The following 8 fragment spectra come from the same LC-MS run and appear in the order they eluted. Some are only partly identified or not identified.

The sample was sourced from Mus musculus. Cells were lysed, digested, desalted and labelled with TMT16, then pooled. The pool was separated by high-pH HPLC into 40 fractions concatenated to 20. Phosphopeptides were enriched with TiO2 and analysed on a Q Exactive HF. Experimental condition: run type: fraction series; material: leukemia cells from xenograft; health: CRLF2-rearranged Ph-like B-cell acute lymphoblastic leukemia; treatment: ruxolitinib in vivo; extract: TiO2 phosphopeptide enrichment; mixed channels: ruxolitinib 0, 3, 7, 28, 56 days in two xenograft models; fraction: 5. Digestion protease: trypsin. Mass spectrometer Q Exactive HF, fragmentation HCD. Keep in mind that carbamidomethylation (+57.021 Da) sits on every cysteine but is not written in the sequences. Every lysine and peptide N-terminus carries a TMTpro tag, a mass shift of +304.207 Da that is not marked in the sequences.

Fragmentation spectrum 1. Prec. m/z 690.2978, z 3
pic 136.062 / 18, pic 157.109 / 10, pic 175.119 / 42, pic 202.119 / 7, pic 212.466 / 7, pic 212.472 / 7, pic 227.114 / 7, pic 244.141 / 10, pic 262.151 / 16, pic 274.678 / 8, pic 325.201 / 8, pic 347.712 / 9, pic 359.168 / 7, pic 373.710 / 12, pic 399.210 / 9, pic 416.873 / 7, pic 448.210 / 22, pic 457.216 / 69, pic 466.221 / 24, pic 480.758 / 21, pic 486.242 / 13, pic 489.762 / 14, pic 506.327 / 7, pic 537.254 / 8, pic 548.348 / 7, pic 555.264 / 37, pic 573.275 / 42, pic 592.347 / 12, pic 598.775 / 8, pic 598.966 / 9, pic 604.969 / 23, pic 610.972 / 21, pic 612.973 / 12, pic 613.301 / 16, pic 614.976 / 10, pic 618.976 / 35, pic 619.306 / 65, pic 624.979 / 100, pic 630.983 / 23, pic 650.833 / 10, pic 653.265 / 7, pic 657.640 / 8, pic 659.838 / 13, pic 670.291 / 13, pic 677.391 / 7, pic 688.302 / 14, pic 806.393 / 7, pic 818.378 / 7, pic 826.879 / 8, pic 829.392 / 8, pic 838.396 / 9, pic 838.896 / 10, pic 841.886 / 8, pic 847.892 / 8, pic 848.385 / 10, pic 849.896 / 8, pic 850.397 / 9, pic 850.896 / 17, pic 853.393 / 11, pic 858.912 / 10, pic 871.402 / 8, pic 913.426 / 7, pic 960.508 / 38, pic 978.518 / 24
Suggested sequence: SRES(ph)VDS(ph)RDSSHSR
Est. probability: 50%
Could also be: SRES(ph)VDSRDS(ph)SHSR (45%)
Same sequence; the site is what is uncertain.
Source protein: Thyroid hormone receptor-associated protein 3 (Thrap3, Q569Z6); Protein's organism: Mus musculus; Measured neutral mass: 2067.872 Da
Fragment ions, taking the likeliest candidate:
y1+: 175.119
y2+: 262.151
y3+: 399.210
y4+: 486.242
y5+: 573.275
y6+: 688.302
b2+: 548.348
b2++: 274.678
b3+: 677.391
y1-H2O+: 157.109
y2-H2O+: 244.141
y5-H2O+: 555.264
y6-H2O+: 670.291
y8-H3PO4+: 913.426
y8-H3PO4++: 457.216
b4-H3PO4++: 373.710
b6-H3PO4+: 960.508
b6-H3PO4++: 480.758
prec-H3PO4+++: 657.640
internal-RDS: 359.168

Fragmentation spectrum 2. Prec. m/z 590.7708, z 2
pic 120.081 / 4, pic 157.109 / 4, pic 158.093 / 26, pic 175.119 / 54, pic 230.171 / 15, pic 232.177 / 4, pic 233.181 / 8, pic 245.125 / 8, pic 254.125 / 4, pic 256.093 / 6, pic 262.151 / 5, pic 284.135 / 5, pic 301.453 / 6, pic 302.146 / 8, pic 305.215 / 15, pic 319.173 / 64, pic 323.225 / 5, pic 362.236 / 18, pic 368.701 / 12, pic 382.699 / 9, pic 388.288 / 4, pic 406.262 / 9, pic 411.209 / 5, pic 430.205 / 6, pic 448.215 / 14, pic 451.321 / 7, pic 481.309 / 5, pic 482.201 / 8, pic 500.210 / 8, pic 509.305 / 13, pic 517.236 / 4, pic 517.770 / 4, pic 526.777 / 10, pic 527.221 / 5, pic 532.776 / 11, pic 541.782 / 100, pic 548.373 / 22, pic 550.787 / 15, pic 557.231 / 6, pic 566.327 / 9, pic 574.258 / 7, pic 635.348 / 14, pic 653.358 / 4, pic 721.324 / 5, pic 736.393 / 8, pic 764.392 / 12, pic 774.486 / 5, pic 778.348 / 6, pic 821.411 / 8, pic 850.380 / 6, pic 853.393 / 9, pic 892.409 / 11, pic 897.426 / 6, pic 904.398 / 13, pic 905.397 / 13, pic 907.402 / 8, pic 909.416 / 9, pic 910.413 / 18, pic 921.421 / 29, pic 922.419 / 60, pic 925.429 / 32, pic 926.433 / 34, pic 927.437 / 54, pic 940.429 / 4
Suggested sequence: GFGS(ph)EGSR
Est. probability: 99%
Modifications: phosphorylation on S4; Molecular formula: C40[13C]7H75N12[15N]2O19P; Precursor mass error: +2.1 ppm; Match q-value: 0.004; Source protein: Isoform 2 of RNA-binding protein 8A (Rbm8a, Q9CWZ3-2); Protein's organism: Mus musculus; Measured neutral mass: 1179.527 Da; Order not shown by the fragments: none
Fragment ions:
y1+: 175.119
y2+: 262.151
y3+: 319.173
y4+: 448.215
b1+: 362.236
b2+: 509.305
b3+: 566.327
y1-H2O+: 157.109
y1-NH3+: 158.093
y2-NH3+: 245.125
y3-NH3+: 302.146
y4-H2O+: 430.205
y5-H3PO4+: 517.236
y6-H3PO4+: 574.258
y7-H3PO4+: 721.324
b4-H3PO4+: 635.348
b5-H3PO4+: 764.392
b6-H3PO4+: 821.411
a2+: 481.309
prec-H3PO4++: 541.782
immonium F: 120.081
whole tag: 305.215

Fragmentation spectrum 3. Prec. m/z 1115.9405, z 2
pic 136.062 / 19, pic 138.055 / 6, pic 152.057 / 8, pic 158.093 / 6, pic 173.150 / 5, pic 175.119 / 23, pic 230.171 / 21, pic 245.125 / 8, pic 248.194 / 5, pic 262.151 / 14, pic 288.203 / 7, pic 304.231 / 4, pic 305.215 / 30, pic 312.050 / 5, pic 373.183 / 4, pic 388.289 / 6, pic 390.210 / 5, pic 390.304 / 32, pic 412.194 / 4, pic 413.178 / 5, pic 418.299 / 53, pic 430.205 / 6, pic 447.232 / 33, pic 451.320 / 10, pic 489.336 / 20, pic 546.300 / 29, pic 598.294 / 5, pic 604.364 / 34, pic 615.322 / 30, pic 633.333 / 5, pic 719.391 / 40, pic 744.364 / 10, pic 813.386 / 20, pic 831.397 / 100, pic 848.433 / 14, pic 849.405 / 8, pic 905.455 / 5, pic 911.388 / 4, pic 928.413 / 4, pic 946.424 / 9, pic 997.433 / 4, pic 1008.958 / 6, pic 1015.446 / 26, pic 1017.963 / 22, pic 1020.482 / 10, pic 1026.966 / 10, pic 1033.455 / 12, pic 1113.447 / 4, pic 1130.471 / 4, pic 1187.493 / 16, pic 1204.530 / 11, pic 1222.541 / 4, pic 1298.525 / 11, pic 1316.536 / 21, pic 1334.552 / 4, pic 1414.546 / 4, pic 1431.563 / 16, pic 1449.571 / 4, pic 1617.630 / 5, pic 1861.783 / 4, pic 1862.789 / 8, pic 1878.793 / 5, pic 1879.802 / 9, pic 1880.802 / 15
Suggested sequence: LADDEGDS(ph)DSES(ph)VGQSR
Est. probability: 75%
Could also be: LADDEGDS(ph)DS(ph)ESVGQSR (20%)
Same sequence; the site is what is uncertain.
Source protein: Tyrosine-protein kinase BAZ1B (Baz1b, Q9Z277); Protein's organism: Mus musculus; Measured neutral mass: 2229.866 Da
Fragment ions, taking the likeliest candidate:
y1+: 175.119
y2+: 262.151
y3+: 390.210
y4+: 447.232
y5+: 546.300
b1+: 418.299
b2+: 489.336
b3+: 604.364
b4+: 719.391
b5+: 848.433
b6+: 905.455
b7+: 1020.482
y1-NH3+: 158.093
y2-NH3+: 245.125
y3-NH3+: 373.183
y4-NH3+: 430.205
y6-H3PO4+: 615.322
y7-H3PO4+: 744.364
y8-H3PO4+: 831.397
y9-H3PO4+: 946.424
b9-H3PO4+: 1204.530
a1+: 390.304
whole tag: 305.215

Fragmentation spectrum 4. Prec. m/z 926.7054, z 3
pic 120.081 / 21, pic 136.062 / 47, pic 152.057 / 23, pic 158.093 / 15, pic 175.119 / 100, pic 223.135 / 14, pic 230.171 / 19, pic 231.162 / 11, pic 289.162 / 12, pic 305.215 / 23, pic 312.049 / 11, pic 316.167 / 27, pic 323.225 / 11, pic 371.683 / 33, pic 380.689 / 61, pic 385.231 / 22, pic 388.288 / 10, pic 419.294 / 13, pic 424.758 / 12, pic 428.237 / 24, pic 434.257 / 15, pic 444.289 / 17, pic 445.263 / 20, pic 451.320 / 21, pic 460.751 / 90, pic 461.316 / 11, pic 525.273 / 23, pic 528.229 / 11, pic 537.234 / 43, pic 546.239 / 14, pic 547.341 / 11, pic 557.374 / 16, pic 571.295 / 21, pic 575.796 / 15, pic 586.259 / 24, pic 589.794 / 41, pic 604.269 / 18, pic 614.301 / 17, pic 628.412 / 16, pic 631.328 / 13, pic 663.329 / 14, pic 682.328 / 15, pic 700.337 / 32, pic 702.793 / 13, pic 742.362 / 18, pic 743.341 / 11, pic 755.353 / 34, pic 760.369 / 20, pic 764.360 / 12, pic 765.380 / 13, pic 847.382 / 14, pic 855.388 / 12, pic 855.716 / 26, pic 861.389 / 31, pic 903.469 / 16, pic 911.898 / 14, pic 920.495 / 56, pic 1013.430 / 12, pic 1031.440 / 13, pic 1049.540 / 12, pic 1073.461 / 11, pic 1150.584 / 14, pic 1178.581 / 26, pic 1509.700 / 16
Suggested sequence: RIACDEEFS(ph)DS(ph)EDEGEGGRR
Est. probability: 99%
Modifications: phosphorylation on S9 and phosphorylation on S11; Molecular formula: C98[13C]7H167N31[15N]2O49P2S; Precursor mass error: -0.7 ppm; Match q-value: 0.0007; Source protein: Histone deacetylase 2 (Hdac2, P70288); Protein's organism: Mus musculus; Measured neutral mass: 2777.094 Da; Order not shown by the fragments: I2-A3, C4-D5, S9-D13, G15-E16, G17-R19
Fragment ions:
y1+: 175.119
y4+: 445.263
y4++: 223.135
y6+: 631.328
y6++: 316.167
y7+: 760.369
y7++: 380.689
b1+: 461.316
b1++: 231.162
b3++: 323.225
b5+: 920.495
b5++: 460.751
b6+: 1049.540
b6++: 525.273
b7+: 1178.581
b7++: 589.794
b8++: 663.329
y1-NH3+: 158.093
y4-NH3+: 428.237
y6-NH3+: 614.301
y7-H2O+: 742.362
y7-NH3+: 743.341
y7-H2O++: 371.683
y10-H3PO4+: 1073.461
y10-H3PO4++: 537.234
b2-NH3+: 557.374
b3-NH3+: 628.412
b5-NH3+: 903.469
b10-H3PO4+: 1509.700
b10-H3PO4++: 755.353
a7+: 1150.584
immonium F: 120.081
whole tag: 305.215

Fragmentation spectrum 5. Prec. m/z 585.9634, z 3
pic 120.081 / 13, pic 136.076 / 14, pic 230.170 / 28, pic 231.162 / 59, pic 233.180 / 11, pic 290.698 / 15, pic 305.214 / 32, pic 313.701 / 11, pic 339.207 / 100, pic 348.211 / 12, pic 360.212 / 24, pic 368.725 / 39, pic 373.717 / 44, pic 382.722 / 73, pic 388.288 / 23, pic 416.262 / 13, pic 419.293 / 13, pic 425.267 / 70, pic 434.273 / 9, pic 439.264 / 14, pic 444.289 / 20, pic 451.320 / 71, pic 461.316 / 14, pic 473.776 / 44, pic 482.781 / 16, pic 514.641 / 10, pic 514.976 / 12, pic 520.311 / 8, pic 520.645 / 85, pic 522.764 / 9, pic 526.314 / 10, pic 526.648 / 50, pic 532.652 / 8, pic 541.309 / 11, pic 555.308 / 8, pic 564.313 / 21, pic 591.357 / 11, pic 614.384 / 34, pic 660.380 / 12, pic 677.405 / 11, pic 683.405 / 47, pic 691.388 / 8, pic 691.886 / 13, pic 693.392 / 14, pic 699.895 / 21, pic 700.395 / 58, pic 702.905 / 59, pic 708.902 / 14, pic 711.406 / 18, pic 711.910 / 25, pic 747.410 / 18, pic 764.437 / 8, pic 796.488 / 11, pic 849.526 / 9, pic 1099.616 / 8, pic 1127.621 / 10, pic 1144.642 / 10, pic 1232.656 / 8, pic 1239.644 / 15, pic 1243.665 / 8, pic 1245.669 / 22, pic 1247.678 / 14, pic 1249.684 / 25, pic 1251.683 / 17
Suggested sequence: RFS(ph)SLS(ph)YK
Est. probability: 70%
Could also be: RFSS(ph)LS(ph)YK (25%)
Same sequence; the site is what is uncertain.
Source protein: Phosphoprotein associated with glycosphingolipid-enriched microdomains 1 (Pag1, Q3U1F9); Protein's organism: Mus musculus; Measured neutral mass: 1754.868 Da
Fragment ions, taking the likeliest candidate:
y1+: 451.320
y2+: 614.384
b1+: 461.316
b1++: 231.162
y3-H3PO4+: 683.405
y4-H3PO4+: 796.488
b2-NH3+: 591.357
b3-H3PO4+: 677.405
b3-H3PO4++: 339.207
b4-H3PO4+: 764.437
b4-H3PO4++: 382.722
b5-H3PO4++: 439.264
b6-H3PO4++: 522.764
immonium F: 120.081
immonium Y: 136.076
whole tag: 305.214

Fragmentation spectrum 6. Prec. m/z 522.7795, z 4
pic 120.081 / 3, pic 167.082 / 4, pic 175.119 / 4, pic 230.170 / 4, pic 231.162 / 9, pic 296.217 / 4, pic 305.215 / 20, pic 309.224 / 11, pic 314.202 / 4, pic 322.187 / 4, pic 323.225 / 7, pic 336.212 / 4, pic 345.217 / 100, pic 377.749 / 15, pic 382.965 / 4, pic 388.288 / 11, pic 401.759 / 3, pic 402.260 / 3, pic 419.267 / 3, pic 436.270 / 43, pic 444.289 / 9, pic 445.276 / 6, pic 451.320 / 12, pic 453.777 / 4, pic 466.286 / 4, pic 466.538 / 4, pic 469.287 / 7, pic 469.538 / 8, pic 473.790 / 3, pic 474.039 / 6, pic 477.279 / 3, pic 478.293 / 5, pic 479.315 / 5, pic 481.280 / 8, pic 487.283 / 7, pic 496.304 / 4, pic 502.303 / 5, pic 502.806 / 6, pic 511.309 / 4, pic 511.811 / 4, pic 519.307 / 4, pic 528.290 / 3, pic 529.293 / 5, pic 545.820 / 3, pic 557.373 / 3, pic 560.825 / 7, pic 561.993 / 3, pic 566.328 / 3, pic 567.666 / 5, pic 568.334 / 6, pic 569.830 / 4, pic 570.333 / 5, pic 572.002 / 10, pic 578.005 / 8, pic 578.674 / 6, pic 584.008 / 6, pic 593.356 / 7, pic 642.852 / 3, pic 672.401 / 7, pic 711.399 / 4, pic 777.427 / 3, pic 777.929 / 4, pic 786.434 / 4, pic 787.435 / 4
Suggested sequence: RIDIS(ph)PST(ph)FRK
Est. probability: 90%
Could also be: RIDIS(ph)PS(ph)TFRK (10%)
Same sequence; the site is what is uncertain.
Modifications: phosphorylation on S5 and phosphorylation on T8; Molecular formula: C74[13C]14H150N20[15N]4O29P2; Precursor mass error: +3.0 ppm; Source protein: Thyroid hormone receptor-associated protein 3 (Thrap3, Q569Z6); Protein's organism: Mus musculus; Measured neutral mass: 2087.089 Da; Order not shown by the fragments: I2-D3, S5-T8, F9-R10
Fragment ions, taking the likeliest candidate:
y1+: 451.320
y3++: 377.749
b1++: 231.162
b3++: 345.217
b4++: 401.759
y4-H3PO4++: 419.267
y6-H3PO4++: 511.309
b2-NH3+: 557.373
b3-NH3+: 672.401
b3-H2O++: 336.212
b5-H3PO4++: 436.270
immonium F: 120.081
whole tag: 305.215
b4++ isotope: 402.260
y6-H3PO4++ isotope: 511.811

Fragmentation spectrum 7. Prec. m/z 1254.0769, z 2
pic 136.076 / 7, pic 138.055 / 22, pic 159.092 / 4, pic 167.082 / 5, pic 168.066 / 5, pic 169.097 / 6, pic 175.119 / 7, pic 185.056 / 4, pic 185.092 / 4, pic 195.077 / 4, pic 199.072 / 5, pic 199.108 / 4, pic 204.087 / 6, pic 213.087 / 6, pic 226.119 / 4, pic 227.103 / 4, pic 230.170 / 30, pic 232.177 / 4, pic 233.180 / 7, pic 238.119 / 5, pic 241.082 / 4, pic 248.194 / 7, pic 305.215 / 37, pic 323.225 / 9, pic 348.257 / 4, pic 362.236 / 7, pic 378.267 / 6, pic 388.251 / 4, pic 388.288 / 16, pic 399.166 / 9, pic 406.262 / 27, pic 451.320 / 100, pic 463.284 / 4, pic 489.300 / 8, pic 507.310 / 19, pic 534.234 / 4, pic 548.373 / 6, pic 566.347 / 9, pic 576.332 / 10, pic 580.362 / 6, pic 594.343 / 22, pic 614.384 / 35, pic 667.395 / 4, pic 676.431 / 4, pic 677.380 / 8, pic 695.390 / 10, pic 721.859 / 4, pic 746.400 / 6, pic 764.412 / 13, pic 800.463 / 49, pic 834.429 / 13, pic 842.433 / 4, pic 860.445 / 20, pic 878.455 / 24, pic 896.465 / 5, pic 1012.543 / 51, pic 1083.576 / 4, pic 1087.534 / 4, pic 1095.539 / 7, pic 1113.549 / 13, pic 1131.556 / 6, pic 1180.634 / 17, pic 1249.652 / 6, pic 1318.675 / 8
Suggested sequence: TTSTSNPS(ph)S(ph)PAPDWYK
Est. probability: 75%
Could also be: TTSTS(ph)NPSS(ph)PAPDWYK (20%)
Same sequence; the site is what is uncertain.
Source protein: Transcriptional regulator ATRX (Atrx, Q61687); Protein's organism: Mus musculus; Measured neutral mass: 2506.139 Da
Fragment ions, taking the likeliest candidate:
y1+: 451.320
y2+: 614.384
y3+: 800.463
y5+: 1012.543
y6+: 1083.576
y7+: 1180.634
b1+: 406.262
b2+: 507.310
b3+: 594.343
b4+: 695.390
b6+: 896.465
y8-H3PO4+: 1249.652
b2-H2O+: 489.300
b3-H2O+: 576.332
b4-H2O+: 677.380
b5-H2O+: 764.412
b6-H2O+: 878.455
a1+: 378.267
a3+: 566.347
a4+: 667.395
internal-PA: 169.097
internal-PD-CO: 185.092
internal-PD: 213.087
internal-PDW: 399.166
immonium Y: 136.076
immonium W: 159.092
whole tag: 305.215

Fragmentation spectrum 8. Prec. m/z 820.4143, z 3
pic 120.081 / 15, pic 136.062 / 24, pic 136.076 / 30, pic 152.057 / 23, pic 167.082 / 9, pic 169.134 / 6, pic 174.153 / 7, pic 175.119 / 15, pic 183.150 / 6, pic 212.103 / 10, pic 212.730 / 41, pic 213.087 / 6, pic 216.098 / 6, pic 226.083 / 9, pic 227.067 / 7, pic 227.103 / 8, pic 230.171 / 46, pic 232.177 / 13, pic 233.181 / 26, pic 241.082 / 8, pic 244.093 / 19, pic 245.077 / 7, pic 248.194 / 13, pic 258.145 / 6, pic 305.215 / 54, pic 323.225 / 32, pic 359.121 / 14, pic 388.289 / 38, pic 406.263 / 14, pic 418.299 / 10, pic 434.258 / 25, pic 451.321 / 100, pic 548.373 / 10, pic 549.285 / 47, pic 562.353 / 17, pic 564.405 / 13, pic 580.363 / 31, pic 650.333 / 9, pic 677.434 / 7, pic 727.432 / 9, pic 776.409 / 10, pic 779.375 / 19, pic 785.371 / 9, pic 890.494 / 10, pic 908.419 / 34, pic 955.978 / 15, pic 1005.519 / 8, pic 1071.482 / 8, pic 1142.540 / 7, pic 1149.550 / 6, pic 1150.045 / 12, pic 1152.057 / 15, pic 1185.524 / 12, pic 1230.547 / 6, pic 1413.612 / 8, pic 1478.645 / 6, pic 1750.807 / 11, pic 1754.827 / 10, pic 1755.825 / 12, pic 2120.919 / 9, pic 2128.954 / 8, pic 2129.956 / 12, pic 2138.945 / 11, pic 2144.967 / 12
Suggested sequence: EDTEEYNLRDYFEK
Est. probability: 99%
Modifications: only the fixed ones; Molecular formula: C97[13C]14H165N21[15N]4O37; Precursor mass error: +2.5 ppm; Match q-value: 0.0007; Measured neutral mass: 2458.221 Da; Order not shown by the fragments: L8-R9
Fragment ions:
y1+: 451.321
y2+: 580.363
y3+: 727.432
y4+: 890.494
y5+: 1005.519
y9++: 776.409
y12++: 955.978
b1+: 434.258
b2+: 549.285
b3+: 650.333
b4+: 779.375
b5+: 908.419
b6+: 1071.482
b7+: 1185.524
b10++: 785.371
y2-H2O+: 562.353
a1+: 406.263
immonium F: 120.081
immonium Y: 136.076
whole tag: 305.215